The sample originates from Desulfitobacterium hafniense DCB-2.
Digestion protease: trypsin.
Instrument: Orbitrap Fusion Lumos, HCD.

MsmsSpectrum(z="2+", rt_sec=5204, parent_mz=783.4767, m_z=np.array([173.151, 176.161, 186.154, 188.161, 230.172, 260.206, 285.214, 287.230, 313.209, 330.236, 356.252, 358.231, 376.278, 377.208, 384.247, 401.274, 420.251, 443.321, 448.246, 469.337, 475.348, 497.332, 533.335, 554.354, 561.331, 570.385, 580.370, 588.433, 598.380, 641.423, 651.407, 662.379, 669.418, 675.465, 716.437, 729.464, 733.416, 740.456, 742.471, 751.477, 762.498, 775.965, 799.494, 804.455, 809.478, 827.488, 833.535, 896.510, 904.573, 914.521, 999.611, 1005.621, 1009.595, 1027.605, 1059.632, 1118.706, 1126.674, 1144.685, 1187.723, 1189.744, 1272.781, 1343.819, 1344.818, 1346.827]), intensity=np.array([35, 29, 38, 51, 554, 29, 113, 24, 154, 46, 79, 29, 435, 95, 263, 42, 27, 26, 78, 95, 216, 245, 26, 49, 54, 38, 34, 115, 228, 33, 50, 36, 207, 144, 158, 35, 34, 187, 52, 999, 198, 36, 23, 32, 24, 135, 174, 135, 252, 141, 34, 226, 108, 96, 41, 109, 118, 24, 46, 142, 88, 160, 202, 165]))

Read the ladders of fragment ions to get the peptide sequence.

The neutral mass calculated from the precursor m/z 783.4767 and charge 2+ is 1564.939 Da.

Series: y; read from: C-terminus; start: water plus a proton (19.018):
y1 376.278: +357.260 = K(+229.16)
y2 475.348: +99.070 = V
y3 588.433: +113.085 = L/I
y4 675.465: +87.032 = S
y5 762.498: +87.033 = S
y6 833.535: +71.037 = A
y7 904.573: +71.038 = A
y8 1005.621: +101.048 = T
y9 1118.706: +113.085 = L/I
y10 1189.744: +71.038 = A
Between the last y ion and the whole peptide (MH+): 376.20 = M(+15.99) with the terminal +229.16

b series, reading in from the N-terminus, initial value a proton (1.007):
b1 377.208: +376.201 = M(+15.99) with the terminal +229.16
b2 448.246: +71.038 = A
b3 561.331: +113.085 = L/I
b4 662.379: +101.048 = T
b5 733.416: +71.037 = A
b6 804.455: +71.039 = A

The matching sequence is [TMT6plex]-M[Oxidation]ALTAASSLVK[TMT6plex], which has a calculated mass of 1564.926 Da. Caveat: nothing in these steps tells L from I.

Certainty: 99%
Interpreted peaks: intact tag = 230.172 | y1 = 376.278 | b1 = 377.208 | b2-CH4SO = 384.247 | a2 = 420.251 | b2 = 448.246 | y2 = 475.348 | b3-CH4SO = 497.332 | a3 = 533.335 | b3 = 561.331 | y3 = 588.433 | b4-CH4SO = 598.380 | b4 = 662.379 | b5-CH4SO = 669.418 | y4 = 675.465 | b5 = 733.416 | b6-CH4SO = 740.456 | prec-CH4SO²⁺ = 751.477 | y5 = 762.498 | b6 = 804.455 | b7-CH4SO = 827.488 | y6 = 833.535 | y7 = 904.573 | b8-CH4SO = 914.521 | y8 = 1005.621 | b9-CH4SO = 1027.605 | y9 = 1118.706 | b10-CH4SO = 1126.674 | y10 = 1189.744